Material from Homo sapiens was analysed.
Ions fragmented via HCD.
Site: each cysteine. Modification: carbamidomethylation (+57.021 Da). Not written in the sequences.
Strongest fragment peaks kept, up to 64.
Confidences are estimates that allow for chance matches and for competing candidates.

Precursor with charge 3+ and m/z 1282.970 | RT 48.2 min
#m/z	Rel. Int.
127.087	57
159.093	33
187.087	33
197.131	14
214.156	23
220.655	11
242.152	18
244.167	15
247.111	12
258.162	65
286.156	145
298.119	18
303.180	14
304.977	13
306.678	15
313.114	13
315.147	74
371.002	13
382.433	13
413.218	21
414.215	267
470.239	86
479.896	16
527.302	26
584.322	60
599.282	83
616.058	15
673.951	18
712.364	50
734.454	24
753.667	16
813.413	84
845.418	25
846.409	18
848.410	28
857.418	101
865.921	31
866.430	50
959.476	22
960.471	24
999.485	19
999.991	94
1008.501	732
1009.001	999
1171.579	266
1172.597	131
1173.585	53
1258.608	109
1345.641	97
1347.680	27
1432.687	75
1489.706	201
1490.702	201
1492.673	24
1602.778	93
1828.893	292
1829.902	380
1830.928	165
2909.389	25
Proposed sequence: [Acetyl]-KDNNQFASASLDRTIKVWQLGSSSPNFTLEGHEK (90%)
Modified residues: acetylation on the N-terminus
Formula: C168H260N48O56
Theoretical neutral mass: 3845.8973 Da
Backbone bonds with an ion: 14 of 33
From protein: Coatomer subunit beta' (COPB2, P35606)
Position in protein: 153-186
Organism: Homo sapiens
Observed mass: 3845.888 Da
Labelled peaks:
1009.001  y18^2+i
1008.501  y18^2
1829.902  y33-H2O^2
414.215  internal VWQ
1171.579  y10
1489.706  b13
1490.702  b13+i
286.156  internal VW
1258.608  y11
857.418  y16-NH3^2
1345.641  y12
999.991  y18-NH3^2
1602.778  y15
470.239  y4
813.413  y7
599.282  y5
1432.687  y13
315.147  internal WQ
258.162  internal VW-CO
712.364  y6
866.430  y16^2+i
159.093  imm(W)
865.921  y16^2
527.302  internal VWQL
960.471  y8
214.156  internal QL-CO
413.218  y3
999.485  y18-H2O^2
242.152  internal QL